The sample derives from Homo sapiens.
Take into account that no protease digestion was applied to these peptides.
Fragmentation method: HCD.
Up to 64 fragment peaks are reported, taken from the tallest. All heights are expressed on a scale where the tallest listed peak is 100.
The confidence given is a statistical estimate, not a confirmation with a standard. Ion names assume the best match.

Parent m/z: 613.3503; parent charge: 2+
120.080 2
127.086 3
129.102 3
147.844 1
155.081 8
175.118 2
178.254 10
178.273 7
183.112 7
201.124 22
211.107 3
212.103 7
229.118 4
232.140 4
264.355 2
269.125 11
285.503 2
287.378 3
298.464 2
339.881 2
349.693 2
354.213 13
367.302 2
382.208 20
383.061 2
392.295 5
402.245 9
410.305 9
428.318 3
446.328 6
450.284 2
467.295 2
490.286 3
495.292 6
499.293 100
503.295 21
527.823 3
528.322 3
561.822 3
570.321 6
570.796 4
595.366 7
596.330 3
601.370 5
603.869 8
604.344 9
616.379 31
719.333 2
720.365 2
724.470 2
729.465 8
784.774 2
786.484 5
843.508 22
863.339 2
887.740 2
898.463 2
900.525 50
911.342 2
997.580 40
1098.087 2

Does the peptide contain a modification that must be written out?
No, none to report.

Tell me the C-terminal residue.
Arginine [R].

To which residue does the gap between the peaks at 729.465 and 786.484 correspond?
Observed 57.019, residue mass 57.021, matched to glycine (G).

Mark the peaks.
175.118 y1, 232.140 y2, 402.245 y4, 503.295 y5, 616.379 y6, 729.465 y7, 786.484 y8, 843.508 y9, 900.525 y10, 997.580 y11, 499.293 y11++, 229.118 b2, 490.286 y11-H2O++, 211.107 b2-H2O, 201.124 a2, 604.344 precursor-H2O++, 127.086 PG-CO internal, 155.081 PG internal, 212.103 PGG internal, 269.125 PGGG internal, 382.208 PGGGI internal, 495.292 PGGGII internal

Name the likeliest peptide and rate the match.
- EVPGGGIITGIGR - 99%